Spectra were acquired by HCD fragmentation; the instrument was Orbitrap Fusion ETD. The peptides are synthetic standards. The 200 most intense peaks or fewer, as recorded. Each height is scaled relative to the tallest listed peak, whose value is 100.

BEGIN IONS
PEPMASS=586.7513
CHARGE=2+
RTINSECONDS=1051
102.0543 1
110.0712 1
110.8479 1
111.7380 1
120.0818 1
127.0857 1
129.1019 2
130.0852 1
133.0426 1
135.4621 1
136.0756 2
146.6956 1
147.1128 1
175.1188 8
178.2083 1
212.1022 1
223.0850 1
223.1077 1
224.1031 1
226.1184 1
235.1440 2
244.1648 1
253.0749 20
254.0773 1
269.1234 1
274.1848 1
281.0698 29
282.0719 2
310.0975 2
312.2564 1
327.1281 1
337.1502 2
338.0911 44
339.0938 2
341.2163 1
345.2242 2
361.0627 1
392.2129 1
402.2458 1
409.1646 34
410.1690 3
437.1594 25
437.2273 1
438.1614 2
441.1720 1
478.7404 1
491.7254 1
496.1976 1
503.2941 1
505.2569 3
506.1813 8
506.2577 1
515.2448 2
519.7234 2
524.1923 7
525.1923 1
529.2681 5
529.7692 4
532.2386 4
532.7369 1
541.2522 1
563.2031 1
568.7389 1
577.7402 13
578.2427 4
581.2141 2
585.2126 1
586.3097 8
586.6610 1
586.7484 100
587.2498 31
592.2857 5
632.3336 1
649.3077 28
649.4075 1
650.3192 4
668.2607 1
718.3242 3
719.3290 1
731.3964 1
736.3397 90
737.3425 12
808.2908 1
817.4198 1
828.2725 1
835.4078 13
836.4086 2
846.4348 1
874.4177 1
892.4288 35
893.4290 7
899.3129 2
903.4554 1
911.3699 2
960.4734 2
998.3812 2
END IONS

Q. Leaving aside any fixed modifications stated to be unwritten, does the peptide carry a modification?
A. Yes: cyclised carbamidomethylation on C1 and carbamidomethylation on C8.

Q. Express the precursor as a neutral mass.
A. 1171.488 Da; that is (m/z − 1.00728) times 2.

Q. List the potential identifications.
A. C(+39.99)HGVSGSC(+57.02)AVR, 0.90

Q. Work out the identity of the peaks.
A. 175.1188 y1; 274.1848 y2; 345.2242 y3; 505.2569 y4; 592.2857 y5; 649.3077 y6; 736.3397 y7; 835.4078 y8; 892.4288 y9; 515.2448 y10^2+; 281.0698 b2; 338.0911 b3; 437.1594 b4; 524.1923 b5; 581.2141 b6; 828.2725 b8; 899.3129 b9; 998.3812 b10; 718.3242 y7-18; 874.4177 y9-18; 506.1813 b5-18; 563.2031 b6-18; 253.0749 a2; 310.0975 a3; 409.1646 a4; 496.1976 a5; 577.7402 prec-18^2+; 586.7484 prec^2+; 110.0712 Imm-H; 133.0426 Imm-C(cam); 254.0773 a2 M+1; 282.0719 b2 M+1; 339.0938 b3 M+1; 410.1690 a4 M+1; 438.1614 b4 M+1; 506.2577 y4 M+1; 525.1923 b5 M+1; 578.2427 prec-18^2+ M+1; 587.2498 prec^2+ M+1; 650.3192 y6 M+1; 719.3290 y7-18 M+1; 737.3425 y7 M+1; 836.4086 y8 M+1; 893.4290 y9 M+1

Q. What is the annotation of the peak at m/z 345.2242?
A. At m/z 345.2242 the ion is y3, which denotes the last 3 residues (AVR), charge 1+.